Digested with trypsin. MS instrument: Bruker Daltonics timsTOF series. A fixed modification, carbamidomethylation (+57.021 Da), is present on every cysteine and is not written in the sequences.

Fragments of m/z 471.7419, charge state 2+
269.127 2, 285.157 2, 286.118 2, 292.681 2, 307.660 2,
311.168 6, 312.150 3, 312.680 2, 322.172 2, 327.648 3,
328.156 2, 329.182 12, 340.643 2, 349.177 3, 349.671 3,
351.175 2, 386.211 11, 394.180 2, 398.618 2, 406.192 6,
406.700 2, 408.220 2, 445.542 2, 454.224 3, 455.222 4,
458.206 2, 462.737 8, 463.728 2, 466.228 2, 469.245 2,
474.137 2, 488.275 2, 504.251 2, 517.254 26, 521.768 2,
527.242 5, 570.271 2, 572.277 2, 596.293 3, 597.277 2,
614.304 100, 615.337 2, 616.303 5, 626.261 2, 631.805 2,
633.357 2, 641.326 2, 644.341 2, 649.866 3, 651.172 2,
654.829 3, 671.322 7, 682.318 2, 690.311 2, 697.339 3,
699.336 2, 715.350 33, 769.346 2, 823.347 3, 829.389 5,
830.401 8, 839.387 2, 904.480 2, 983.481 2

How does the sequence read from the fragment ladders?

Taking the precursor at m/z 471.7419 with its charge of 2+, we get a neutral mass of 941.469 Da.

Beginning at water plus a proton (19.018), read the y ions from the C-terminus:
y? 386.211: +367.193 = a gap (residues unknown)
y? 517.254: +131.043 = M
y? 715.350: +198.096 = possibly P + T
y? 829.389: +114.039 = N
Delta (MH+ - last y): 113.09 = L/I

Starting from a proton (1.007), the b series reads from the N-terminus:
b? 329.182: +328.175 = a gap (residues unknown)
b? 614.304: +285.122 = a gap (residues unknown)
Last b ion to whole peptide (MH+, less water): 310.16 = a gap (residues unknown)

Between the cleavages of b 329.182 and y 715.350, by the precursor mass: 101.05 = T
Between the cleavages of b 329.182 and y 517.254, by the precursor mass: 97.05 = P
Between the cleavages of b 614.304 and y 386.211, by the precursor mass: 57.03 = G

Partial sequence: LNTPMG(310.16 Da). Leu and Ile weigh the same, so both are written L.

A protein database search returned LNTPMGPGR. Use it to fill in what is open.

Gap 310.16 -> PGR (310.175)
Whole peptide: calculated 941.475 Da, measured 941.469.

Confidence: very high
Peak labels: 386.211 [y4], 517.254 [y5], 307.660 [y6++], 715.350 [y7], 829.389 [y8], 329.182 [b3], 614.304 [b6], 697.339 [y7-H2O], 349.177 [y7-H2O++], 349.671 [y7-NH3++], 406.192 [y8-H2O++], 311.168 [b3-H2O], 312.150 [b3-NH3], 408.220 [b4-H2O], 596.293 [b6-H2O], 597.277 [b6-NH3], 462.737 [precursor-H2O++]